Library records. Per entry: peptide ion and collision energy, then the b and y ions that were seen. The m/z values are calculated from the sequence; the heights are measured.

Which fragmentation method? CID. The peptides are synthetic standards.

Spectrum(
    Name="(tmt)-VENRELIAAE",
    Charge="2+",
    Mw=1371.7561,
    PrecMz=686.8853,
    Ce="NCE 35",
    mz_array=np.array([219.098, 290.135, 329.239, 403.219, 429.238, 458.281, 485.780, 516.303, 522.770, 542.322, 572.324, 577.840, 613.359, 645.345, 728.425, 801.446, 857.468, 915.489, 970.552, 1044.532, 1083.636, 1154.673, 1225.710]),
    intensity_array=np.array([2, 1, 10, 1, 15, 23, 29, 2, 2, 49, 6, 100, 68, 3, 3, 3, 3, 24, 7, 14, 10, 5, 2]),
    ion=["y(2)", "y(3)", "b(1)", "y(4)", "b(5)(2+)", "b(2)", "b(6)(2+)", "y(5)", "y(9)(2+)", "b(7)(2+)", "b(3)", "b(8)(2+)", "b(9)(2+)", "y(6)", "b(4)", "y(7)", "b(5)", "y(8)", "b(6)", "y(9)", "b(7)", "b(8)", "b(9)"]
)

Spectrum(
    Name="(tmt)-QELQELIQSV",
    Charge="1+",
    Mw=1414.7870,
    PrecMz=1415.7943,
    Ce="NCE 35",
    mz_array=np.array([487.271, 600.355, 728.414, 857.457, 970.541, 1083.625, 1211.683, 1298.715]),
    intensity_array=np.array([7, 10, 18, 50, 84, 100, 71, 28]),
    ion=["b(2)", "b(3)", "b(4)", "b(5)", "b(6)", "b(7)", "b(8)", "b(9)"]
)

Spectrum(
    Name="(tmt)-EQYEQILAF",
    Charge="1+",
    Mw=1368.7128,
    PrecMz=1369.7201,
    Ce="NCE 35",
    mz_array=np.array([487.271, 650.335, 779.377, 907.436, 1020.520, 1133.604, 1204.641]),
    intensity_array=np.array([4, 6, 21, 60, 87, 97, 100]),
    ion=["b(2)", "b(3)", "b(4)", "b(5)", "b(6)", "b(7)", "b(8)"]
)

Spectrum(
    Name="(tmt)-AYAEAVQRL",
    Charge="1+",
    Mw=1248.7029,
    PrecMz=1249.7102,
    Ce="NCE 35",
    mz_array=np.array([416.262, 464.271, 515.330, 535.308, 586.367, 664.350, 715.410, 735.387, 786.447, 834.456, 949.510, 962.514, 1118.616]),
    intensity_array=np.array([1, 19, 2, 24, 58, 70, 3, 100, 5, 88, 8, 64, 62]),
    ion=["y(3)", "b(2)", "y(4)", "b(3)", "y(5)", "b(4)", "y(6)", "b(5)", "y(7)", "b(6)", "y(8)", "b(7)", "b(8)"]
)

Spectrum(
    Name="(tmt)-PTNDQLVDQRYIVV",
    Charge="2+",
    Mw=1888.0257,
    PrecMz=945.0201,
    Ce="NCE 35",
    mz_array=np.array([428.271, 542.314, 649.403, 657.341, 698.873, 731.388, 777.462, 780.404, 781.912, 785.399, 836.946, 886.481, 892.489, 898.483, 991.557, 997.552, 1104.641, 1112.578, 1232.700, 1240.637, 1347.727, 1461.770]),
    intensity_array=np.array([2, 7, 2, 49, 12, 1, 96, 14, 1, 7, 32, 34, 6, 9, 2, 13, 2, 100, 17, 2, 2, 2]),
    ion=["b(2)", "b(3)", "y(5)", "b(4)", "b(10)(2+)", "y(12)(2+)", "y(6)", "b(11)(2+)", "y(13)(2+)", "b(5)", "b(12)(2+)", "b(13)(2+)", "y(7)", "b(6)", "y(8)", "b(7)", "y(9)", "b(8)", "y(10)", "b(9)", "y(11)", "y(12)"]
)

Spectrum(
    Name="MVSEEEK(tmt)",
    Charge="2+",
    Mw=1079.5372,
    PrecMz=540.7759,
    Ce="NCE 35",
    mz_array=np.array([231.116, 318.148, 376.276, 382.205, 425.721, 447.191, 475.256, 505.318, 576.233, 634.361, 705.276, 763.404, 850.436, 949.504]),
    intensity_array=np.array([32, 19, 73, 2, 51, 33, 16, 89, 23, 60, 16, 28, 100, 3]),
    ion=["b(2)", "b(3)", "y(1)", "y(4)(2+)", "y(5)(2+)", "b(4)", "y(6)(2+)", "y(2)", "b(5)", "y(3)", "b(6)", "y(4)", "y(5)", "y(6)"]
)

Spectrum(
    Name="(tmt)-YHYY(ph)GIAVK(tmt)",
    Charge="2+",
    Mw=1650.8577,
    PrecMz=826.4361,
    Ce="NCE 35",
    mz_array=np.array([358.747, 376.276, 393.234, 475.344, 530.292, 546.381, 553.749, 561.794, 589.268, 630.323, 659.465, 693.356, 716.487, 936.385, 959.516, 993.407, 1106.491, 1122.580, 1177.528, 1259.639, 1276.596]),
    intensity_array=np.array([3, 100, 64, 42, 57, 50, 2, 4, 4, 17, 11, 38, 39, 22, 34, 10, 32, 60, 38, 49, 64]),
    ion=["y(5)(2+)", "y(1)", "b(1)", "y(2)", "b(2)", "y(3)", "b(6)(2+)", "y(7)(2+)", "b(7)(2+)", "y(8)(2+)", "y(4)", "b(3)", "y(5)", "b(4)", "y(6)", "b(5)", "b(6)", "y(7)", "b(7)", "y(8)", "b(8)"]
)

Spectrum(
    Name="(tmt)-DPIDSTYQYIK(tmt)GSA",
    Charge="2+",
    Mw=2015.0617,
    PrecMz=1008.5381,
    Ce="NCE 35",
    mz_array=np.array([345.197, 442.250, 555.334, 591.366, 670.361, 704.450, 757.393, 836.443, 858.441, 867.514, 891.988, 920.498, 964.014, 995.572, 1021.504, 1149.562, 1158.636, 1259.683, 1312.626, 1346.715, 1425.710, 1461.742, 1574.826, 1671.879]),
    intensity_array=np.array([34, 3, 8, 25, 100, 14, 7, 3, 6, 19, 63, 21, 16, 7, 4, 15, 14, 10, 15, 95, 14, 11, 1, 45]),
    ion=["b(1)", "b(2)", "b(3)", "y(4)", "b(4)", "y(5)", "b(5)", "y(13)(2+)", "b(6)", "y(6)", "b(11)(2+)", "b(12)(2+)", "b(13)(2+)", "y(7)", "b(7)", "b(8)", "y(8)", "y(9)", "b(9)", "y(10)", "b(10)", "y(11)", "y(12)", "y(13)"]
)